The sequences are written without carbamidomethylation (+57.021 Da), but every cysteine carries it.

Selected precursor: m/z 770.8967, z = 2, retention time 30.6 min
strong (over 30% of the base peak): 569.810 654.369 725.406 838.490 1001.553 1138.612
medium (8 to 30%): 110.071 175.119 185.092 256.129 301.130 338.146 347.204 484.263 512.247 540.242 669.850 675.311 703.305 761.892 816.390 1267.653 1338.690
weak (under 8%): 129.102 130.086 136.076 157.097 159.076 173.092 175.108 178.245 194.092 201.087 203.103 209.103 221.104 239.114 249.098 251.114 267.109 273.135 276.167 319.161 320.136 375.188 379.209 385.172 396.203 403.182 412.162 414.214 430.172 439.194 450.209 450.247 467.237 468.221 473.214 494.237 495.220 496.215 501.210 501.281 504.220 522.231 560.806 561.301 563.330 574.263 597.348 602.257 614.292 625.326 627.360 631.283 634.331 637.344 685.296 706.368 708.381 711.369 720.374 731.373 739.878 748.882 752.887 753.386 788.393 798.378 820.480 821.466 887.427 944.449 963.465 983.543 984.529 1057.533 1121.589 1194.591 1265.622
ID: TTAEHYLAGIHATR (confidence 99%)
Chemical formula: C67H105N21O21 | Calculated mass: 1539.7794 Da | Share of listed intensity explained: 92% | Cleavage: one end was not made by the enzyme | Stretches of unproven order: none
Ion assignments:
175.12,y1
276.17,y2
347.20,y3
484.26,y4
597.35,y5
654.37,y6
725.41,y7
838.49,y8
1001.55,y9
501.28,y9^2
1138.61,y10
569.81,y10^2
1267.65,y11
634.33,y11^2
1338.69,y12
669.85,y12^2
720.37,y13^2
203.10,b2
403.18,b4
540.24,b5
703.31,b6
816.39,b7
887.43,b8
944.45,b9
1057.53,b10
1194.59,b11
1265.62,b12
467.24,y4-17
637.34,y6-17
708.38,y7-17
820.48,y8-18
821.47,y8-17
983.54,y9-18
984.53,y9-17
1121.59,y10-17
560.81,y10-18^2
561.30,y10-17^2
625.33,y11-18^2
711.37,y13-18^2
185.09,b2-18
256.13,b3-18
385.17,b4-18
522.23,b5-18
685.30,b6-18
798.38,b7-18
175.11,a2
375.19,a4
512.25,a5
675.31,a6
788.39,a7
761.89,p-18^2
173.09,int TA
201.09,int AE
209.10,int HA
239.11,int EH-28
249.10,int EH-18
267.11,int EH
273.14,int HY-28
301.13,int HY
320.14,int AEH-18
338.15,int AEH
379.21,int AGIH
412.16,int EHY-18
414.21,int HYL
430.17,int EHY
439.19,int TAEH
501.21,int AEHY
110.07,immonium H
136.08,immonium Y

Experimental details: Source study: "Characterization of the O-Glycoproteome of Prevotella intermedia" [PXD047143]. The sample analysed here came from Prevotella intermedia ATCC 25611 = DSM 20706. The sample: strain: ATCC 25611. Digestion protease: trypsin. The experiment used Orbitrap Fusion Lumos as its mass spectrometer.